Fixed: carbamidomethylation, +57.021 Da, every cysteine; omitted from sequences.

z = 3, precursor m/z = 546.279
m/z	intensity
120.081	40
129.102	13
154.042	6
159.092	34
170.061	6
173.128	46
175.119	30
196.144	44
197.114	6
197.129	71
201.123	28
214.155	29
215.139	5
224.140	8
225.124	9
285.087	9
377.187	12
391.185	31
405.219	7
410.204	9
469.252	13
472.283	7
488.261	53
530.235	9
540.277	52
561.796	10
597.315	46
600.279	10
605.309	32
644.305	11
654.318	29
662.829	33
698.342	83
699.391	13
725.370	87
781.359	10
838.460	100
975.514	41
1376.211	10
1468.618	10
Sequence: QLADSFHLQQFFR
ID confidence: 0.99
Modifications: none
Chemical formula: C76H109N21O20
Bonds covered: 10 of 12
From protein: Spectrin alpha chain, non-erythrocytic 1 (SPTAN1, Q13813)
Organism: Homo sapiens
Neutral mass: 1635.815 Da
Explained peaks: 120.081 = Imm-F, 175.119 = y1+, 214.155 = a2+, 224.140 = b2-H2O+, 225.124 = b2-NH3+, 391.185 = b7-H2O++, 410.204 = b4-H2O+, 469.252 = y3+, 488.261 = y7++, 540.277 = prec-H2O+++, 561.796 = y8++, 597.315 = y4+, 605.309 = y9++, 644.305 = b6-H2O+, 654.318 = y10-NH3++, 662.829 = y10++, 698.342 = y11++, 725.370 = y5+, 781.359 = b7-H2O+, 838.460 = y6+, 975.514 = y7+

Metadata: Sample organism: Homo sapiens. Sample conditions: run type: fraction series; strain: MHCC97H; material: cells; health: hepatocellular carcinoma; method: Q Exactive, data-dependent LC-MS/MS; fraction: fraction 16. Spectra were acquired by HCD fragmentation.